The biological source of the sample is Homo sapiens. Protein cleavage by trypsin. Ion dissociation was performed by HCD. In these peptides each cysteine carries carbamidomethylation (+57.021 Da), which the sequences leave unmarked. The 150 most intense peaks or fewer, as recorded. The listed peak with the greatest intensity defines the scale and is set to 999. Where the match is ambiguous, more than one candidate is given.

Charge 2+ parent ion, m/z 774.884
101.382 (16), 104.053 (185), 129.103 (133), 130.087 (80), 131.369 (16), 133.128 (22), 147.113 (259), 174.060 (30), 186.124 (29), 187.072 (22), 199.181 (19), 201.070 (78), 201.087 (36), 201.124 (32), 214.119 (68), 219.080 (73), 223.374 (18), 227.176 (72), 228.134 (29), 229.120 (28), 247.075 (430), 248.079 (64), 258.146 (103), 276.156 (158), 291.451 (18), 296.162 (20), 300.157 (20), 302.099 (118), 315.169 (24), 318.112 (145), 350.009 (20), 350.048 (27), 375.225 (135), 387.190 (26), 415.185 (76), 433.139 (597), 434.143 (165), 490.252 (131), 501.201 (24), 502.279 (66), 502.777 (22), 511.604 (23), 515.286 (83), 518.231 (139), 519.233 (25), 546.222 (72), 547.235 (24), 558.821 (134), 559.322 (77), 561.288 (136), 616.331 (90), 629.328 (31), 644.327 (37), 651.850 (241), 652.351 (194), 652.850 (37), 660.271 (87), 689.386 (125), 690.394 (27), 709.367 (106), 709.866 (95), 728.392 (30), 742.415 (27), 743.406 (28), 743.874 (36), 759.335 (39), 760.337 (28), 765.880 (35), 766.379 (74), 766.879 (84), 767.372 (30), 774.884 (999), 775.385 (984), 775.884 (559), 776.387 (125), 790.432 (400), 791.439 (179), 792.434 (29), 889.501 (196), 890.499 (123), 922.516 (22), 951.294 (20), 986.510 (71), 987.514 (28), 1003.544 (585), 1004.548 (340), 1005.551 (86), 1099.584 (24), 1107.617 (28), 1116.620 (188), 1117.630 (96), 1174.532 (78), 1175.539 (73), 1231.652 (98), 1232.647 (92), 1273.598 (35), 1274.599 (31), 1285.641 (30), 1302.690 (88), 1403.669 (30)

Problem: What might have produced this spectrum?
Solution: MDADINVTKADVEK (confidence 0.99)

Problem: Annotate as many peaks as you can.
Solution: 104.053 imm(M) | 129.103 y1-H2O | 130.087 y1-NH3 | 147.113 y1 | 186.124 NV-CO internal | 187.072 DA internal | 201.124 VT internal | 214.119 NV internal | 219.080 a2 | 228.134 IN internal | 229.120 DI internal | 247.075 b2 | 248.079 b2+i | 258.146 y2-H2O | 276.156 y2 | 300.157 ADI internal | 302.099 DAD internal | 315.169 NVT internal | 318.112 b3 | 375.225 y3 | 415.185 DADI internal | 433.139 b4 | 434.143 b4+i | 490.252 y4 | 502.279 y9^2 | 502.777 y9^2+i | 518.231 a5 | 519.233 a5+i | 546.222 b5 | 558.821 y10^2 | 559.322 y10^2+i | 561.288 y5 | 616.331 y11^2 | 651.850 y12^2 | 652.351 y12^2+i | 652.850 y12^2+2i | 660.271 b6 | 689.386 y6 | 690.394 y6+i | 709.367 y13^2 | 709.866 y13^2+i | 759.335 b7 | 760.337 b7+i | 765.880 precursor-H2O^2 | 774.884 precursor^2 | 775.385 precursor^2+i | 775.884 precursor^2+2i | 776.387 precursor^2+3i | 790.432 y7 | 791.439 y7+i | 889.501 y8 | 890.499 y8+i | 986.510 y9-NH3 | 987.514 y9-NH3+i | 1003.544 y9 | 1004.548 y9+i | 1005.551 y9+2i | 1116.620 y10 | 1117.630 y10+i | 1174.532 b11 | 1175.539 b11+i | 1231.652 y11 | 1232.647 y11+i | 1302.690 y12

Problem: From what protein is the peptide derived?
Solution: Formin-binding protein 1 (FNBP1, Q96RU3), residues 158 to 171.